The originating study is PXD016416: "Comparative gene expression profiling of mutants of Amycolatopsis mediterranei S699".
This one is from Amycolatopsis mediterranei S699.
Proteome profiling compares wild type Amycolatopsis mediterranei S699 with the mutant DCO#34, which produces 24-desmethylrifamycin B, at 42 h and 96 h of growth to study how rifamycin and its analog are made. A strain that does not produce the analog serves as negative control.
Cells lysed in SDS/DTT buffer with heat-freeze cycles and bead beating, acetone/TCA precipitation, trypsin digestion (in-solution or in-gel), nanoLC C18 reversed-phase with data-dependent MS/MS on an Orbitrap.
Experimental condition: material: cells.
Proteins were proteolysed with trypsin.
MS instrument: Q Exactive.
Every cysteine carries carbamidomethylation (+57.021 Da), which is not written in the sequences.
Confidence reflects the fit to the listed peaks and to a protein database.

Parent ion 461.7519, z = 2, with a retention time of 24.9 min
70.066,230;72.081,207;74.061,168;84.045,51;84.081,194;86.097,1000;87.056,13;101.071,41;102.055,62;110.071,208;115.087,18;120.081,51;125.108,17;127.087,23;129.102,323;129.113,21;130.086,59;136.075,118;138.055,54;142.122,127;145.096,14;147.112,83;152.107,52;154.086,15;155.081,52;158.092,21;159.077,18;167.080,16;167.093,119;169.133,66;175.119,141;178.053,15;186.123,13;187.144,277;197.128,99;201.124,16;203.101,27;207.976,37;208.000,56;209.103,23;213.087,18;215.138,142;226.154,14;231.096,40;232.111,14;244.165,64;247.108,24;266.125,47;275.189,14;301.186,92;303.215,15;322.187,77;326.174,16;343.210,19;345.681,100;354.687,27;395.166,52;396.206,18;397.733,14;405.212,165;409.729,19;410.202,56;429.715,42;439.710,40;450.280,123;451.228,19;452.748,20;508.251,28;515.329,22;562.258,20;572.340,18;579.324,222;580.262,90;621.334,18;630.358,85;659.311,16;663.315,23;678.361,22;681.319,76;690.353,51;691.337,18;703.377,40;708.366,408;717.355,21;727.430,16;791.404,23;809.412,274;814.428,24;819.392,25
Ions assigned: imm T at 74.061 | imm E-H2O at 84.045 | imm K-NH3 at 84.081 | imm L/I at 86.097 | imm E at 102.055 | imm F at 120.081 | y1-H2O at 129.102 | imm R at 129.113 | y1-NH3 at 130.086 | y1 at 147.112 | a2 at 187.144 | b2-H2O at 197.128 | internal TE-CO at 203.101 | internal TE-H2O at 213.087 | b2 at 215.138 | internal TE at 231.096 | y2 at 303.215 | b3-H2O at 326.174 | y5-H2O²⁺ at 345.681 | y5²⁺ at 354.687 | y6-H2O²⁺ at 396.206 | y6²⁺ at 405.212 | y3 at 450.280 | precursor-H2O²⁺ at 452.748 | internal EEFR at 562.258 | y4 at 579.324 | y5-H2O at 690.353 | y5-NH3 at 691.337 | y5 at 708.366 | y6-H2O at 791.404 | y6 at 809.412
Sequence: LTEEFRK
ID confidence: 99%
Calculated monoisotopic mass: 921.4920 Da
Explained intensity: 59%
Bond coverage: 6 of 6
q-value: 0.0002